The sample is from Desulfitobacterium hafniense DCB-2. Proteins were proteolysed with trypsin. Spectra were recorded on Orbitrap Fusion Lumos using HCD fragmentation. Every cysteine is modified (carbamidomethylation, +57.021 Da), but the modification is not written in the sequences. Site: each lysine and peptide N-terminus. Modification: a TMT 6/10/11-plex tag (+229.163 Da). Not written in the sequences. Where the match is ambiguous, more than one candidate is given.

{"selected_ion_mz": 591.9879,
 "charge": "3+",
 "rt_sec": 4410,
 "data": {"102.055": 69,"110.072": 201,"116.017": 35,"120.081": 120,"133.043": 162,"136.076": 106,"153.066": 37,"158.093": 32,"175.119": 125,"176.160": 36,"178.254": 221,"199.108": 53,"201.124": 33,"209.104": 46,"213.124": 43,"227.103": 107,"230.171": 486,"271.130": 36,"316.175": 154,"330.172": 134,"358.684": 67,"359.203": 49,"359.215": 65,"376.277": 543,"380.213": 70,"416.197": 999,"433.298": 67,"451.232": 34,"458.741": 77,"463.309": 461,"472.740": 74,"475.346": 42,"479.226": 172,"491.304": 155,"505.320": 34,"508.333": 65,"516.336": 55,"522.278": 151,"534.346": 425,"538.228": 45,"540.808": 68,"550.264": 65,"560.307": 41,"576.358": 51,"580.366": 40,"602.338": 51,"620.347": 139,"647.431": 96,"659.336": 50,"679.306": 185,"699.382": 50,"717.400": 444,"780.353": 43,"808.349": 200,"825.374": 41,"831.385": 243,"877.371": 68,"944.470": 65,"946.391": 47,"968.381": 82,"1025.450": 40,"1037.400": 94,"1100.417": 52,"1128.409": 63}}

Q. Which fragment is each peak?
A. 376.277 (y1 +K), 491.304 (y2 +D), 620.347 (y3 +E), 717.400 (y4 +P), 359.203 (y4²⁺), 359.215 (b1 +E), 522.278 (b2 +Y), 659.336 (b3 +H), 330.172 (b3²⁺), 358.684 (b4²⁺ +G), 831.385 (b5 +D), 416.197 (b5²⁺), 944.470 (b6 +L), 472.740 (b6²⁺), 602.338 (y3-H2O), 199.108 (internal PE-CO), 227.103 (internal PE), 102.055 (immonium E), 110.072 (immonium H), 136.076 (immonium Y), 230.171 (tag ion)

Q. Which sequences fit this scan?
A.
  EYHGDLLPEDK (confidence 99%)

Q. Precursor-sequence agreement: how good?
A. Calculated m/z 591.9856 implies an error of +3.8 ppm.

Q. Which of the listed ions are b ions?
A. b1, b2, b3, b4, b5 and b6.

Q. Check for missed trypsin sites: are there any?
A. Zero missed sites.